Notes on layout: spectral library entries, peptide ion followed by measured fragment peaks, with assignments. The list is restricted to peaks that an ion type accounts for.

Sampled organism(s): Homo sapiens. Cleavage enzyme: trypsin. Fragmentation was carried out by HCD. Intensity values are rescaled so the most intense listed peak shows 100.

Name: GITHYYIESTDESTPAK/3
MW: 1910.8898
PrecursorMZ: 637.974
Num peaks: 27
102.056 45 imm. E
110.072 36 imm. H
129.103 36 y1-H2O
130.087 18 y1-NH3
136.076 100 imm. Y
143.119 19 a2
147.113 38 y1
201.124 27 y2-NH3
218.150 10 y2
297.192 9 y3-H2O
315.203 89 y3
409.220 10 b4
416.253 13 y4
503.285 29 y5
572.287 26 b5
614.311 11 y6-H2O
632.324 39 y6
707.348 12 a6
717.328 9 b6-H2O
729.342 11 y7-H2O
735.348 75 b6
747.354 62 y7
848.426 49 b7
935.437 37 y9
977.474 21 b8
1046.486 17 b9-H2O
1064.503 98 b9
Confidence: 99%

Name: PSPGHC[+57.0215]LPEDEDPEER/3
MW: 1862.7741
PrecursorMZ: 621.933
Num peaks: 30
102.056 25 imm. E
110.072 26 imm. H
133.043 5 imm. C(cam)
157.098 36 a2
175.120 33 y1
185.093 33 b2
265.633 16 y4++
304.163 19 y2
318.632 33 b6++
323.144 5 y5++
342.131 9 int(PED)
375.174 10 b7++
452.170 6 int(PGHC[+57.0215])
476.223 8 b5
530.259 100 y4
558.229 31 y9++
565.258 25 int(PGHC[+57.0215]L)
586.197 13 int(PEDED)
615.927 18 precursor-H2O+++
636.257 16 b6
645.282 11 y5
731.330 5 b7-H2O
749.342 23 b7
774.326 18 y6
840.353 32 y14++
883.862 8 y15++
884.369 12 y15++ M+1
889.353 19 y7
1018.410 8 y8
1115.454 37 y9
Confidence: 99%

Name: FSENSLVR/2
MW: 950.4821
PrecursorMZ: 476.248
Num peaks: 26
102.055 9 imm. E
112.087 1 imm. R-NH3
120.081 100 imm. F
158.092 1 y1-NH3
175.118 15 y1
189.086 3 int(SE-CO)
199.070 3 int(SE-H2O)
207.112 24 a2
217.080 3 int(SE)
217.099 6 b2-H2O
235.107 9 b2
257.160 2 y2-NH3
274.187 7 y2
313.113 2 int(SEN-H2O)
331.122 1 int(SEN)
346.139 2 b3-H2O
387.269 3 y3
474.303 10 y4
571.317 2 y5-NH3
588.345 20 y5
699.375 4 y6-H2O
700.363 4 y6-NH3
717.387 31 y6
786.408 5 y7-H2O
787.398 4 y7-NH3
804.419 39 y7
Confidence: 99%